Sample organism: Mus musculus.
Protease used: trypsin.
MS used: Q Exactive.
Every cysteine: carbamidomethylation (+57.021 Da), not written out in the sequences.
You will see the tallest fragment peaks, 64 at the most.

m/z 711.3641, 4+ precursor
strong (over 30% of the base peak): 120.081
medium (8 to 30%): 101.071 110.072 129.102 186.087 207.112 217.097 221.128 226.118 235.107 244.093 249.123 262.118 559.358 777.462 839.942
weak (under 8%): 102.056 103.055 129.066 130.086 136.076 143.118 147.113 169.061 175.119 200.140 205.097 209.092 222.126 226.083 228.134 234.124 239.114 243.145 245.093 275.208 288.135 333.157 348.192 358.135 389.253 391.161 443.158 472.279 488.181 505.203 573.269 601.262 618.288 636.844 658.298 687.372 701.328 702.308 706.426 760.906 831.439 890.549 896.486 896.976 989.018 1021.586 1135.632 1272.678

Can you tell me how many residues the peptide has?
It contains 25 residues.

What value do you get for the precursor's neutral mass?
By the relation M = (m/z − 1.00728) × 4, M is 2841.427 Da.

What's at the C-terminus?
Lysine, symbol K.

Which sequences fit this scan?
FNENITFGQLGTFTHNMLAFGLNKK, probability 0.99

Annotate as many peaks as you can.
101.071 (Q immonium); 102.056 (E immonium); 110.072 (H immonium); 120.081 (F immonium); 129.102 (y1-H2O); 130.086 (y1-NH3); 147.113 (y1); 186.087 (GQ internal); 200.140 (NI-CO internal); 205.097 (FG internal); 221.128 (TF-CO internal); 226.083 (NE-H2O internal); 228.134 (NI internal); 234.124 (a2); 239.114 (TH internal); 243.145 (NK internal); 244.093 (NE internal); 245.093 (b2-NH3); 249.123 (TF internal); 262.118 (b2); 275.208 (y2); 333.157 (FGQ internal); 358.135 (NEN internal); 389.253 (y3); 391.161 (b3); 488.181 (b4-NH3); 505.203 (b4); 559.358 (y5); 601.262 (b5-NH3); 618.288 (b5); 636.844 (y11^2); 687.372 (y12^2); 701.328 (b6-H2O); 702.308 (b6-NH3); 706.426 (y6); 760.906 (y13^2); 777.462 (y7); 839.942 (y15^2); 890.549 (y8); 896.486 (y16^2); 989.018 (y18^2); 1021.586 (y9); 1135.632 (y10); 1272.678 (y11)

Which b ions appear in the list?
b2, b3, b4 and b5.

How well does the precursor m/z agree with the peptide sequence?
The calculated value is m/z 711.3641, and the resulting error is 0.0 ppm.

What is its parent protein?
Uncharacterized protein KIAA0513 (Kiaa0513, Q8R0A7), residues 350 to 374; it is shared, with other genes numbering 1.